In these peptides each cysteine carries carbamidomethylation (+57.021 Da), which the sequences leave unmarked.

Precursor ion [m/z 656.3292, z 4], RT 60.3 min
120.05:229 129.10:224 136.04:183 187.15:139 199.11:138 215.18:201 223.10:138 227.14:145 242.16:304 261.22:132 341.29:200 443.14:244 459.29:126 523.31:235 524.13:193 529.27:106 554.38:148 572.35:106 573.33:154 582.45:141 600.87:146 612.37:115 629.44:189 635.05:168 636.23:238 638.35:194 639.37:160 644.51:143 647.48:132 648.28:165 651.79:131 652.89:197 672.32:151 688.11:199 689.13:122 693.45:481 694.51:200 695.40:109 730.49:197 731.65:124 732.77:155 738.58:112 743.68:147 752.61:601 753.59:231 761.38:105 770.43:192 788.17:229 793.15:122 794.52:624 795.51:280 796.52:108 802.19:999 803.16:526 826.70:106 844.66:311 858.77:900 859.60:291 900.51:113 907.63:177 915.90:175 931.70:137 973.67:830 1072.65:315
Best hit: M(ox)LVGRDDKPACDEVIITGLGM(ox)ATK - 0.99
Chemical formula: C109H188N30O38S3
Monoisotopic mass: 2621.2863 Da
Matched intensity: 38%
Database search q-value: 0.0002
Species: Toxoplasma gondii
Annotation: {"a1": 120.05, "y1-18": 129.10, "b2": 261.22, "y5": 523.31, "b5": 573.33, "y6": 636.23, "b12^2 or b6": 688.11, "y7": 693.45, "y7 isotope": 694.51, "b13^2": 752.61, "y8": 794.52, "y8 isotope": 795.51, "b14^2": 802.19, "b15^2": 858.77, "y9": 907.63}

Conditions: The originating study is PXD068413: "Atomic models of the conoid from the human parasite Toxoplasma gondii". The biological source of the sample is Toxoplasma gondii. Digested with trypsin. The instrument was Orbitrap Eclipse. The fragment scans are low resolution (about ±0.5 m/z).